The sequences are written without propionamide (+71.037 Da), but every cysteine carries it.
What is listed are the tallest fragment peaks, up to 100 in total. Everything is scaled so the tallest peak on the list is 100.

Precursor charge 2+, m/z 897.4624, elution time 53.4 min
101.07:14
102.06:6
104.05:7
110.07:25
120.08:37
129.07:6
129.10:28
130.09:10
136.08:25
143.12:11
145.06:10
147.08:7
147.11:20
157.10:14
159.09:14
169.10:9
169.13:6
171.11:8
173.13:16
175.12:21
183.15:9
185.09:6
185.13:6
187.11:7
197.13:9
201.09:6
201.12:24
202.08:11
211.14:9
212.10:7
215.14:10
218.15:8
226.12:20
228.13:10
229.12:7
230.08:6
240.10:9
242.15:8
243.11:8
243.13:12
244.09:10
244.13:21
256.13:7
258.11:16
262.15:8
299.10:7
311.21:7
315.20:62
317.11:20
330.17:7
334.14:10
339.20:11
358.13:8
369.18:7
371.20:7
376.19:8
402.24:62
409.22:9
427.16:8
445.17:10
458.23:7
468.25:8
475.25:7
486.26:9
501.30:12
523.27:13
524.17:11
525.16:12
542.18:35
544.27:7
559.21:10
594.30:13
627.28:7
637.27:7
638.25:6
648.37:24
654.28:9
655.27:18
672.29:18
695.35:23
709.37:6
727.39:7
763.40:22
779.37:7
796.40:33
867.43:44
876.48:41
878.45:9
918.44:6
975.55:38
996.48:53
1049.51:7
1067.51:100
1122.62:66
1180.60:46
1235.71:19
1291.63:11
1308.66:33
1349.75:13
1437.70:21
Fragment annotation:
101.07	imm. Q
120.08	imm. F
129.10	y1-H2O
130.09	y1-NH3
145.06	b2
147.11	y1
201.12	y2-NH3
202.08	b3
218.15	y2
230.08	internal-GGD
256.13	internal-SPA
299.10	b4-H2O
315.20	y3
317.11	b4
358.13	internal-DQN
376.19	internal-LDF
402.24	y4
427.16	b5-H2O
445.17	b5
475.25	internal-FVLD
501.30	y5
542.18	b6-NH3
559.21	b6
648.37	y6
654.28	b7-H2O
655.27	b7-NH3
672.29	b7
763.40	y7
876.48	y8
918.44	b9
975.55	y9
1122.62	y10
1235.71	y11
1349.75	y12
Best candidate: SGGDQNLFVLDFVSPAK
Confidence: very high
Mods: none | Formula: C81H124N20O26 | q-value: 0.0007 | Measured neutral mass: 1792.910 Da | Order not shown by the fragments: S1-G2

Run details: For digestion, trypsin was used. MS used: Q Exactive.